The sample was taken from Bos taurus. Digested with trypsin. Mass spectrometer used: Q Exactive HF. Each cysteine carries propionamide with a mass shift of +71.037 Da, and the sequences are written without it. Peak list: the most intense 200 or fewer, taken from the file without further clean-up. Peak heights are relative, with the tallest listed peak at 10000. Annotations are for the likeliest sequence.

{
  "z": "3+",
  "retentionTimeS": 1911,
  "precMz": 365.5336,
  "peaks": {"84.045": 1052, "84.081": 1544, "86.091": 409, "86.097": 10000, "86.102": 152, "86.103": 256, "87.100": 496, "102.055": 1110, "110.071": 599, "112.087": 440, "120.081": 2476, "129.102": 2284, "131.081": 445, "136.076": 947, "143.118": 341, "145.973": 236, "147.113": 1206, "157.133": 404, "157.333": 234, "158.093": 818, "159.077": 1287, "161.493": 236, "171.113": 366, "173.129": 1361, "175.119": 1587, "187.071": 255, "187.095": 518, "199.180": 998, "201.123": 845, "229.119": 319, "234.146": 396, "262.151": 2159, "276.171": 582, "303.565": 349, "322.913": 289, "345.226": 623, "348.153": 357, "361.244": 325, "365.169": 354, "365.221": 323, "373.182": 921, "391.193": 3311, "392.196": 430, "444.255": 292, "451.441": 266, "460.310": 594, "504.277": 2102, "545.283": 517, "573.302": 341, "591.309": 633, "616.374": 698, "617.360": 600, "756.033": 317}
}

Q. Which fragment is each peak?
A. 84.05 immonium E-18, 84.08 immonium K-17, 86.10 immonium L/I, 87.10 immonium L/I 13C, 102.06 immonium E, 112.09 immonium R-17, 120.08 immonium F, 158.09 y1-17, 173.13 internal SL-28, 175.12 y1, 187.10 y3-18^2+, 201.12 internal SL, 229.12 internal VE, 262.15 y2, 276.17 b2, 373.18 y3-18, 391.19 y3, 392.20 y3 13C, 504.28 b4, 573.30 b5-18, 591.31 b5

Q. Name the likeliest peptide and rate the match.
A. FKVESLESR, probability 0.99

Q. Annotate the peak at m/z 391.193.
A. m/z 391.193 represents y3, namely the last 3 residues (ESR), charge 1+.